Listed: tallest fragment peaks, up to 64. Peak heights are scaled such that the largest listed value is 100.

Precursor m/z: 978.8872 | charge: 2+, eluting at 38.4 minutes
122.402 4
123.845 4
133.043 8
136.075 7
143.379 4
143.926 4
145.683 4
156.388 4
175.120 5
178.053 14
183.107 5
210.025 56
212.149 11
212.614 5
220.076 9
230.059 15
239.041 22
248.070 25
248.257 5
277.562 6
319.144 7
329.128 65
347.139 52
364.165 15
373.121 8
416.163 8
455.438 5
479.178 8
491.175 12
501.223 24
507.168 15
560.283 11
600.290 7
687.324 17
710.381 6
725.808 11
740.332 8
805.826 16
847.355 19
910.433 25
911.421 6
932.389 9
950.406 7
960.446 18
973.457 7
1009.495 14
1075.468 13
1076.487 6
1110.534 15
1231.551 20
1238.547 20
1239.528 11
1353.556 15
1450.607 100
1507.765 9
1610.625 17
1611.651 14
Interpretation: C[Carbamidomethyl]SVC[Carbamidomethyl]PDYDLC[Carbamidomethyl]SVC[Carbamidomethyl]EGK[Label:13C(6)15N(2)] 0.99
Formula: C71[13C]6H121N19[15N]2O30S4; Precursor error: -0.7 ppm; Organism: Homo sapiens; Order taken from the database: C1-S2, D6-Y7, C13-E14, G15-K16
Labelled peaks:
122.402 4 n/a
123.845 4 n/a
133.043 8 a1
136.075 7 Y immonium
143.379 4 n/a
143.926 4 n/a
145.683 4 n/a
156.388 4 n/a
175.120 5 n/a
178.053 14 n/a
183.107 5 n/a
210.025 56 n/a
212.149 11 y2
212.614 5 n/a
220.076 9 a2
230.059 15 b2-H2O
239.041 22 n/a
248.070 25 b2
248.257 5 n/a
277.562 6 n/a
319.144 7 a3
329.128 65 b3-H2O
347.139 52 b3
364.165 15 n/a
373.121 8 internal C[Carbamidomethyl]PD
416.163 8 n/a
455.438 5 n/a
479.178 8 a4
491.175 12 internal PDYD
501.223 24 y4
507.168 15 b4
560.283 11 n/a
600.290 7 y5
687.324 17 y6
710.381 6 n/a
725.808 11 y12²⁺
740.332 8 n/a
805.826 16 y13²⁺
847.355 19 y7
910.433 25 n/a
911.421 6 n/a
932.389 9 n/a
950.406 7 n/a
960.446 18 y8
973.457 7 n/a
1009.495 14 n/a
1075.468 13 y9
1076.487 6 n/a
1110.534 15 n/a
1231.551 20 n/a
1238.547 20 n/a
1239.528 11 n/a
1353.556 15 y11
1450.607 100 y12
1507.765 9 n/a
1610.625 17 y13
1611.651 14 n/a

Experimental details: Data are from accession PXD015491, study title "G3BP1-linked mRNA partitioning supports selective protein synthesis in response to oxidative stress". The sample was obtained from Homo sapiens. The sample: strain: PC-3; material: cells; extract: streptavidin pull-down of APEX-biotinylated proteins; silac mix: light empty-vector APEX control and heavy APEX-G3BP1. The protein sample was treated with trypsin for digestion. Acquisition: HCD on Orbitrap Fusion Lumos.